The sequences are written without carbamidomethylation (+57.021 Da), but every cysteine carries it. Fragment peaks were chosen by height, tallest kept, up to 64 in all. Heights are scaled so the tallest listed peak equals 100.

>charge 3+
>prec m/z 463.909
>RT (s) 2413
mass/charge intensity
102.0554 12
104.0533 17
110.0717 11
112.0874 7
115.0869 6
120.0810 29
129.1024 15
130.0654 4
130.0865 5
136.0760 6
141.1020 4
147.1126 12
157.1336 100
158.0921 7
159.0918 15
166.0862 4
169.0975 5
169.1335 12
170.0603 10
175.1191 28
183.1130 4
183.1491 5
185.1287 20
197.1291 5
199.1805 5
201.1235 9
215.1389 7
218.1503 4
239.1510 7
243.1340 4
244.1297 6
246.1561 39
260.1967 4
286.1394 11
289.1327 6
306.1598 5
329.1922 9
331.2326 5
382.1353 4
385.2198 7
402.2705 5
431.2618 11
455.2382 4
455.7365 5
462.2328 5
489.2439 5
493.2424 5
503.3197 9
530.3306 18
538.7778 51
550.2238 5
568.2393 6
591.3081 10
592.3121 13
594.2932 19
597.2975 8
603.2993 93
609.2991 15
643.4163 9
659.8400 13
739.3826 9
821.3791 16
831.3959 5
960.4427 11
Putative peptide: ALEVRPDFSEAR [99%]
Modified residues: none; Monoisotopic mass: 1388.7048 Da; Share of listed intensity explained: 58%; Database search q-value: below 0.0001; From protein: Social gliding motility protein Tgl (tgl, Q1D7T6); Protein positions: 93-104; Species: Myxococcus xanthus; Observed mass: 1388.705 Da
Annotation: 102.0554 is imm. E; 112.0874 is imm. R-NH3; 120.0810 is imm. F; 157.1336 is a2; 158.0921 is y1-NH3; 175.1191 is y1; 185.1287 is b2; 215.1389 is internal LE-CO; 243.1340 is internal LE; 246.1561 is y2; 385.2198 is internal EVR; 462.2328 is y4; 489.2439 is y8++; 538.7778 is y9++; 594.2932 is y10-H2O++; 603.2993 is y10++; 609.2991 is y5; 659.8400 is y11++; 821.3791 is y7
Likely interfering peptide: EDHVSMGMTAALK (3+, m/z 463.89): 147.1126 is y1; 260.1967 is y2; 331.2326 is y3; 382.1353 is b3; 402.2705 is y4; 503.3197 is y5; 568.2393 is b5

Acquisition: In terms of species, the sample is from Myxococcus xanthus DK 1622. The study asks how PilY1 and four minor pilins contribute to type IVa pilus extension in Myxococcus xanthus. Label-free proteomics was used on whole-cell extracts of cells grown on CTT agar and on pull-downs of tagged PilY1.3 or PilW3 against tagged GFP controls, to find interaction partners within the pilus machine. The sample: strain: DK1622 derivative. Peptides were produced with trypsin as the protease. Measurements were performed with Q Exactive as the instrument.